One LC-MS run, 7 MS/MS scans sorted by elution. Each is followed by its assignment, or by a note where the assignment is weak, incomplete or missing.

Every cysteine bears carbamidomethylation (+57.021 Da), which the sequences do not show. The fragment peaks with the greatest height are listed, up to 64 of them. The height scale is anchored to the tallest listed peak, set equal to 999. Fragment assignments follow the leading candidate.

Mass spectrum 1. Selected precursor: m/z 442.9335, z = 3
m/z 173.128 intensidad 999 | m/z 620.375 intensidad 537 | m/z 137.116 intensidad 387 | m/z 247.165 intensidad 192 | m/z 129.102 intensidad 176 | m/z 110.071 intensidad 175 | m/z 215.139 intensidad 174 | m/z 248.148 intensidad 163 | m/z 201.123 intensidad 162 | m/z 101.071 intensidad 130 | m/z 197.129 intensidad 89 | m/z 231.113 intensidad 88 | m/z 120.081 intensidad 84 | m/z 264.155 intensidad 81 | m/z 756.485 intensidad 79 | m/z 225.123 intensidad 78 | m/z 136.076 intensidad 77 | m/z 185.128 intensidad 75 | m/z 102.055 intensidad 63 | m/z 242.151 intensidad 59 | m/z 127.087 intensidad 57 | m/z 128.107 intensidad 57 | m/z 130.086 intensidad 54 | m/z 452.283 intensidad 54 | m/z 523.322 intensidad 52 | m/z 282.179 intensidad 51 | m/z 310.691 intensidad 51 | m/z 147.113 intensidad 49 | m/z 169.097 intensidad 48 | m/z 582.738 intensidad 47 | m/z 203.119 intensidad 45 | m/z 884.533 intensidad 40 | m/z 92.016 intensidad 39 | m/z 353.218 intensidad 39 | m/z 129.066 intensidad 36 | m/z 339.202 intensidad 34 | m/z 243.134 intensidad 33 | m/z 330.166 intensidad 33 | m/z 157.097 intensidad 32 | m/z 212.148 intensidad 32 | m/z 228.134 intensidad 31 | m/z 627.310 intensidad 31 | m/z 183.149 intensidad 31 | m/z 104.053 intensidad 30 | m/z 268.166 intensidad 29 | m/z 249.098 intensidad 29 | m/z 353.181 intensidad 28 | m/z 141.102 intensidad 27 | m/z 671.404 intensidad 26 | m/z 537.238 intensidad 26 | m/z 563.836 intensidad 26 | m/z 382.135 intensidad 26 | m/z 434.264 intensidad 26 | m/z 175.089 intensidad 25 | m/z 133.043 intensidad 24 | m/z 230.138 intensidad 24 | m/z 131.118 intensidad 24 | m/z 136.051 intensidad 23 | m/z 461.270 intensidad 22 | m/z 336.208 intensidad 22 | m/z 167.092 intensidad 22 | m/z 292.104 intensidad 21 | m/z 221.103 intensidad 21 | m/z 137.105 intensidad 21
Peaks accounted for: 185.13 y1 +R[Label:13C(6)15N(4)]; 282.18 y2 +P; 353.22 y3 +A; 452.28 y4 +V; 523.32 y5 +A; 620.38 y6 +P; 310.69 y6 2+; 756.49 y7 +K[Label:13C(6)15N(2)]; 884.53 y8 +Q; 563.84 y10 2+ +EI; 201.12 b2 +SL; 330.17 b3 +E; 434.26 y8-NH3 2+; 173.13 a2; 141.10 int(PA-CO); 169.10 int(PA); 215.14 int(LE-CO); 225.12 int(LE-H2O); 242.15 int(IQ); 243.13 int(LE); 268.17 int(PAV); 339.20 int(PAVA); 101.07 Imm-Q; 102.06 Imm-E
ID: SLEIQK[Label:13C(6)15N(2)]PAVAPR[Label:13C(6)15N(4)] (prob. 0.99)
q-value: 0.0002
Measured neutral mass: 1325.779 Da
Order not shown by the fragments: S1-L2

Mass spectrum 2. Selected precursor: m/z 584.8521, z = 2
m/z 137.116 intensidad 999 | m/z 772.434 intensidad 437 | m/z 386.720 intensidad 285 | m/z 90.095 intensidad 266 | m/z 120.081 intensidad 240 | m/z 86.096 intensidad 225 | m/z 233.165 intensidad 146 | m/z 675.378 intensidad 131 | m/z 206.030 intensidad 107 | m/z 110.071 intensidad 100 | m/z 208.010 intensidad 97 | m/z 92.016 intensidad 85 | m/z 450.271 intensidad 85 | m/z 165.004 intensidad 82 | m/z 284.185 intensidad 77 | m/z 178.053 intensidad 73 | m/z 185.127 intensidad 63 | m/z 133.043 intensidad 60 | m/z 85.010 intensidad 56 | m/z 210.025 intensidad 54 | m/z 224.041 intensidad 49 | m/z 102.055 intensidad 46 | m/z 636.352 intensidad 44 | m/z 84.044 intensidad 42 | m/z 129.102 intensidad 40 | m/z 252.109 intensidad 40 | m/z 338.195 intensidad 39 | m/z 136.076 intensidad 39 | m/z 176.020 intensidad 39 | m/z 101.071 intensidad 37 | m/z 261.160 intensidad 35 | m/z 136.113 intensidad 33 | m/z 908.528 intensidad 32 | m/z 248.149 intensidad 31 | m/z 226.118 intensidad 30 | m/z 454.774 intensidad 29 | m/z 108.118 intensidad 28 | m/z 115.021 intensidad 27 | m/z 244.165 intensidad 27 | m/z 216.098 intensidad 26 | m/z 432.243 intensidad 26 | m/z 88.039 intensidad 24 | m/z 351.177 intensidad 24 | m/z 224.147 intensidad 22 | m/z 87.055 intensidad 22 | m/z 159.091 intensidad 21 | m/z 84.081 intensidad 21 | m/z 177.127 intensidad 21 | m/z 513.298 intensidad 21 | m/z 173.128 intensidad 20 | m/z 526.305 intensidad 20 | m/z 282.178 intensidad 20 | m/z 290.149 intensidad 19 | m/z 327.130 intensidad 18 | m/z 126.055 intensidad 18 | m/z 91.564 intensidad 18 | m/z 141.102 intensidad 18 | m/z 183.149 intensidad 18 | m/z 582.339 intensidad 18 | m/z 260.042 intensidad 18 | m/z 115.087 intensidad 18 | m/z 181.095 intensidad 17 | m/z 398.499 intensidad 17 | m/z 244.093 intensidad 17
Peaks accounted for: 185.13 y1 +R[Label:13C(6)15N(4)]; 450.27 y4 +PPA; 675.38 y6 +PQ; 338.20 y6 2+; 772.43 y7 +P; 386.72 y7 2+; 908.53 y8 +K[Label:13C(6)15N(2)]; 454.77 y8 2+; 261.16 b2 +LF; 233.17 a2; 84.04 Imm-Q-NH3; 86.10 Imm-L/I; 101.07 Imm-Q; 120.08 Imm-F
ID: LFK[Label:13C(6)15N(2)]PPQPPAR[Label:13C(6)15N(4)] (prob. 0.98)
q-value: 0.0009
Measured neutral mass: 1167.690 Da
Order not shown by the fragments: L1-F2, P5-Q6, P7-A9

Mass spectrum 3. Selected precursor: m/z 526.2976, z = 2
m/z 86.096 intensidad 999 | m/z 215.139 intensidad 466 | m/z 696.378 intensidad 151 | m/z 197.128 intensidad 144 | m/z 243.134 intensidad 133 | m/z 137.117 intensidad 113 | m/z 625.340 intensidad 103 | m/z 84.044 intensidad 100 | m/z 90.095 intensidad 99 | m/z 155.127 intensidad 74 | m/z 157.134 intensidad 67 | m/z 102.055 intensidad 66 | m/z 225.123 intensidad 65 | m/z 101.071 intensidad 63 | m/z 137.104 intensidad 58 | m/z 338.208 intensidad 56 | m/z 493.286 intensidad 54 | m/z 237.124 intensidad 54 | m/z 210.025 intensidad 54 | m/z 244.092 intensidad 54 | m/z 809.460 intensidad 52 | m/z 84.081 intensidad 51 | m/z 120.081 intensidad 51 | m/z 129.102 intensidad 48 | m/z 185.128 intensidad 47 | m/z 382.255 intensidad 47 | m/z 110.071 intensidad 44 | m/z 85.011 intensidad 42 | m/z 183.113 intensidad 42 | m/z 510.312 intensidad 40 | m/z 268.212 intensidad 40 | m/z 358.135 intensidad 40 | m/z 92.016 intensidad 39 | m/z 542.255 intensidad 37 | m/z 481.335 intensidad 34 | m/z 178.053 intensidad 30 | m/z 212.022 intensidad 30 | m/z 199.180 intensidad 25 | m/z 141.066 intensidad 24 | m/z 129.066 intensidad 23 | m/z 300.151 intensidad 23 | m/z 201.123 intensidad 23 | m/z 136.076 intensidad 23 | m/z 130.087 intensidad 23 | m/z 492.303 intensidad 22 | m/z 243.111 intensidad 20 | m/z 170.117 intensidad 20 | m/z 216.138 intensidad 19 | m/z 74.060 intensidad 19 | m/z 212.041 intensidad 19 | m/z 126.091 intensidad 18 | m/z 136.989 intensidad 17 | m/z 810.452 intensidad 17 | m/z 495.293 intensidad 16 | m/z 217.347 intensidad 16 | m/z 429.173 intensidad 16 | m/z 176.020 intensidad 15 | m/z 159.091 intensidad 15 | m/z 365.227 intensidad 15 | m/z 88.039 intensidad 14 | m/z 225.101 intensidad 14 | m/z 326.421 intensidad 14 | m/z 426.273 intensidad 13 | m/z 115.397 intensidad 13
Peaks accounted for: 155.13 y1 +K[Label:13C(6)15N(2)]; 268.21 y2 +L; 382.26 y3 +N; 510.31 y4 +Q; 625.34 y5 +D; 696.38 y6 +A; 809.46 y7 +L; 243.13 b2 +EL; 137.12 y1-H2O; 365.23 y3-NH3; 492.30 y4-H2O; 493.29 y4-NH3; 225.12 b2-H2O; 338.21 b3-H2O; 102.06 a1; 215.14 a2; 157.13 int(LA-CO); 185.13 int(LA); 243.11 int(QN); 244.09 int(DQ); 358.14 int(DQN); 429.17 int(ADQN); 84.04 Imm-E-H2O; 86.10 Imm-L/I; 88.04 Imm-D; 101.07 Imm-Q
ID: ELLADQNLK[Label:13C(6)15N(2)] (prob. 0.99)
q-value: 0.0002
Measured neutral mass: 1050.581 Da
Order not shown by the fragments: E1-L2

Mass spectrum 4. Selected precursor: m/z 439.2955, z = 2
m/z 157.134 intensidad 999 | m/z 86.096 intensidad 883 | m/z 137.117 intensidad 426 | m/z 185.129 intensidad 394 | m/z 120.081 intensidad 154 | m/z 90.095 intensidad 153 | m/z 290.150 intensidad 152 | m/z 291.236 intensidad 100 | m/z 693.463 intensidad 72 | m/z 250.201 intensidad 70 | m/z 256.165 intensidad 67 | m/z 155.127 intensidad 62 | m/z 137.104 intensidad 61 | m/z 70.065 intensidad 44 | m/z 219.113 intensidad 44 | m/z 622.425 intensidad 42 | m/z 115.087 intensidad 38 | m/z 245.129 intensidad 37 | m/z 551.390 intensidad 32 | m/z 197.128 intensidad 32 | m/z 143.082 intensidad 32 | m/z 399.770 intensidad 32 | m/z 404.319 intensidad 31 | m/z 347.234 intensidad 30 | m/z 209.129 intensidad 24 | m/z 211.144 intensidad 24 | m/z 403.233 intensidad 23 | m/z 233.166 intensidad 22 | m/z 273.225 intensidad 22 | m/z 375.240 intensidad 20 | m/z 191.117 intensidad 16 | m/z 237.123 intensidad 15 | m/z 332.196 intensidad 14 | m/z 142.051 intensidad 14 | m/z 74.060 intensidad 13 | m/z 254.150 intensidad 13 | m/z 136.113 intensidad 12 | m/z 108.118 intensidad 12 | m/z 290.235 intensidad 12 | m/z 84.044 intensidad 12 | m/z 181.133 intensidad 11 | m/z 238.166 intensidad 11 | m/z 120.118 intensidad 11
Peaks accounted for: 155.13 y1 +K[Label:13C(6)15N(2)]; 291.24 y2 +K[Label:13C(6)15N(2)]; 404.32 y3 +L; 551.39 y4 +F; 622.43 y5 +A; 693.46 y6 +A; 347.23 y6 2+; 185.13 b2 +AL; 256.17 b3 +A; 137.12 y1-H2O; 273.23 y2-H2O; 157.13 a2; 115.09 int(AA-CO); 143.08 int(AA); 191.12 int(AF-CO); 219.11 int(AF); 250.20 int(LK[Label:13C(6)15N(2)]); 290.15 int(AAF); 332.20 int(AFL); 403.23 int(LAAF); 86.10 Imm-L/I; 120.08 Imm-F
ID: ALAAFLK[Label:13C(6)15N(2)]K[Label:13C(6)15N(2)] (prob. 0.99)
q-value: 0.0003
Measured neutral mass: 876.576 Da
Order not shown by the fragments: A1-L2

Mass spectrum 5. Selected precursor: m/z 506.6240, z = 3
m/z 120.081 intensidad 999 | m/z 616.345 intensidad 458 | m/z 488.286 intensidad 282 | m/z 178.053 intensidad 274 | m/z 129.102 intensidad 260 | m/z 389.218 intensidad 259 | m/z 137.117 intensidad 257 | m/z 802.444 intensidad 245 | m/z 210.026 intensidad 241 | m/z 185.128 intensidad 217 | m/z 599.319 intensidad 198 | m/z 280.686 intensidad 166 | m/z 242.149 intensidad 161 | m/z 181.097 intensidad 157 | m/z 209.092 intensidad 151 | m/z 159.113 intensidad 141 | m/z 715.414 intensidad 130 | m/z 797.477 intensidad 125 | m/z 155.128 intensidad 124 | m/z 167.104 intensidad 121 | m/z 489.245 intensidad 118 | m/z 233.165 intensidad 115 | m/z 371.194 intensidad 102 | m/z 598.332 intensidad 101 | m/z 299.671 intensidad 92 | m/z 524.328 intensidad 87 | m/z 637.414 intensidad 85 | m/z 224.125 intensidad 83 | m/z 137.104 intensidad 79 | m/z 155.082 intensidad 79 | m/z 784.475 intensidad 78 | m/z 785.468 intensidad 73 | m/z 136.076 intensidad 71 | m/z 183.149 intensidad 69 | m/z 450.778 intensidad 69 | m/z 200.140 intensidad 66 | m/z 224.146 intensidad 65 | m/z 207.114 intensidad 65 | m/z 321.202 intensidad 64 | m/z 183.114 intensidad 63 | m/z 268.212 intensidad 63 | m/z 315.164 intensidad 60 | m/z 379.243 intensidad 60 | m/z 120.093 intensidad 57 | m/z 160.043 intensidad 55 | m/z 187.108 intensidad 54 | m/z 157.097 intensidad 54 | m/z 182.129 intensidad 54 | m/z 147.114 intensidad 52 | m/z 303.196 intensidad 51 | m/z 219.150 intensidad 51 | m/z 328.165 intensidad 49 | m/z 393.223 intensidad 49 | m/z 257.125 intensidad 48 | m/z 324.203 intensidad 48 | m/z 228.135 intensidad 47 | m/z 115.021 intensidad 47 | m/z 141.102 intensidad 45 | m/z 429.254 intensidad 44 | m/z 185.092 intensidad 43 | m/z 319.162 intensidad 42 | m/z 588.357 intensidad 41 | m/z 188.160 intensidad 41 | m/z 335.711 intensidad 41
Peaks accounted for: 185.13 y1 +R[Label:13C(6)15N(4)]; 242.15 y2 +G; 389.22 y3 +F; 488.29 y4 +V; 616.35 y5 +Q; 715.41 y6 +V; 802.44 y7 +S; 185.09 b2 +PS; 321.20 b3 +K[Label:13C(6)15N(2)]; 588.36 b6 +GPL; 599.32 y5-NH3; 393.22 b8-H2O 2+; 157.10 a2; 155.08 int(GP); 159.11 int(SV-CO); 187.11 int(SV); 200.14 int(VQ-CO); 228.14 int(VQ); 315.16 int(QSV); 120.08 Imm-F
ID: PSK[Label:13C(6)15N(2)]GPLQSVQVFGR[Label:13C(6)15N(4)] (prob. 0.99)
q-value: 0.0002
Measured neutral mass: 1516.850 Da
Order not shown by the fragments: P1-S2, G4-L6

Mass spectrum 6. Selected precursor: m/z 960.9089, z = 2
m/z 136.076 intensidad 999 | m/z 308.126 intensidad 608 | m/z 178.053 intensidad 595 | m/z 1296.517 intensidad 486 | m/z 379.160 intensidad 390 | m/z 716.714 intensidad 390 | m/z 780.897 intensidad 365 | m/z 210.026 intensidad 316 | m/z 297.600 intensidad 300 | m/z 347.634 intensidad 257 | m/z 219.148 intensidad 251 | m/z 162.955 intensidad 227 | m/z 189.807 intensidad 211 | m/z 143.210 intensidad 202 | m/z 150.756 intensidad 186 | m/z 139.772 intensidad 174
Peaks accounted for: 1296.52 y10; 308.13 b3 +SGY; 379.16 b4 +A; 136.08 Imm-Y
ID: SGYAFVDCPDEHWAMK[Label:13C(6)15N(2)] (prob. 0.60); none of these (prob. 0.40)
Measured neutral mass: 1919.803 Da

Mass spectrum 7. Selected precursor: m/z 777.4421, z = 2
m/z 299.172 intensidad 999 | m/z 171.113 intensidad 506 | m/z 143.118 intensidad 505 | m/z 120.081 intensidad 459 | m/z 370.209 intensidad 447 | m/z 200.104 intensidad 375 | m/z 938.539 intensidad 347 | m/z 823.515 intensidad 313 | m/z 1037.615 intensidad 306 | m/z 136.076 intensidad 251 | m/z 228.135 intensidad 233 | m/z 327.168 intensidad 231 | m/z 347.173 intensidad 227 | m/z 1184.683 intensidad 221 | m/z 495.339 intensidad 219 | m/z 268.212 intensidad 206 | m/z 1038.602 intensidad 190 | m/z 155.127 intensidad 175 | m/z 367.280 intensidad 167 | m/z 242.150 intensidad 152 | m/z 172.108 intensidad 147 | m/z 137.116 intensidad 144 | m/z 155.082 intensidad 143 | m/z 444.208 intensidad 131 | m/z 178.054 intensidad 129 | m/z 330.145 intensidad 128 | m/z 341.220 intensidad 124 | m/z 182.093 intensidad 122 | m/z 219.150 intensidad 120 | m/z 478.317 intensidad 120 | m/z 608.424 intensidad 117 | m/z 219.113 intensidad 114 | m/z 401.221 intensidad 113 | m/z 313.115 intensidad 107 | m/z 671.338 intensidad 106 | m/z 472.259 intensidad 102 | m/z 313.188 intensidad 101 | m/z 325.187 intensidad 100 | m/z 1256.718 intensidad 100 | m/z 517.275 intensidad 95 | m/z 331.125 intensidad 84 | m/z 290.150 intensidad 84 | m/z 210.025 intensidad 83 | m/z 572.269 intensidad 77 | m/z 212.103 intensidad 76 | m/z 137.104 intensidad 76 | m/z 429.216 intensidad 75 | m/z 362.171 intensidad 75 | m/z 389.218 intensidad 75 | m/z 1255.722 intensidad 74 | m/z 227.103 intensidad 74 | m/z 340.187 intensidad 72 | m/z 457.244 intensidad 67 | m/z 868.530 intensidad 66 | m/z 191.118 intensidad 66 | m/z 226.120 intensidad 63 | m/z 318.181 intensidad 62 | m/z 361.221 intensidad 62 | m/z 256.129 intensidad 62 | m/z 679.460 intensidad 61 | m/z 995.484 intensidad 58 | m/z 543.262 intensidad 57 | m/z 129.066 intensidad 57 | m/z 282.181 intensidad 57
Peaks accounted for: 155.13 y1 +K[Label:13C(6)15N(2)]; 268.21 y2 +L; 367.28 y3 +V; 495.34 y4 +Q; 608.42 y5 +I; 679.46 y6 +A; 823.52 y8 +GS; 938.54 y9 +D; 1037.62 y10 +V; 1184.68 y11 +F; 1255.72 y12 +A; 171.11 b2 +AV; 299.17 b3 +Q; 370.21 b4 +A; 517.28 b5 +F; 137.12 y1-H2O; 478.32 y4-NH3; 143.12 a2; 172.11 int(QA-CO); 191.12 int(AF-CO); 200.10 int(QA); 219.11 int(AF); 228.14 int(VQ); 242.15 int(IQ); 313.19 int(AIQ); 318.18 int(AFV); 331.13 int(DGSA); 341.22 int(IQV); 347.17 int(QAF); 362.17 int(FVD); 120.08 Imm-F; 1256.72 y12 iso1
ID: AVQAFVDGSAIQVLK[Label:13C(6)15N(2)] (prob. 0.99)
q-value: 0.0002
Measured neutral mass: 1552.870 Da
Order not shown by the fragments: A1-V2, G8-S9

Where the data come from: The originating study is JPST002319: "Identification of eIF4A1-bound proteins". The sample under study is from Homo sapiens. The sample: strain: HEK293; material: cells; extract: streptavidin pulldown; silac mix: light naive cells vs heavy SBP-tagged eIF4A1-expressing cells. Cleavage enzyme: trypsin. Spectrometer: Q Exactive.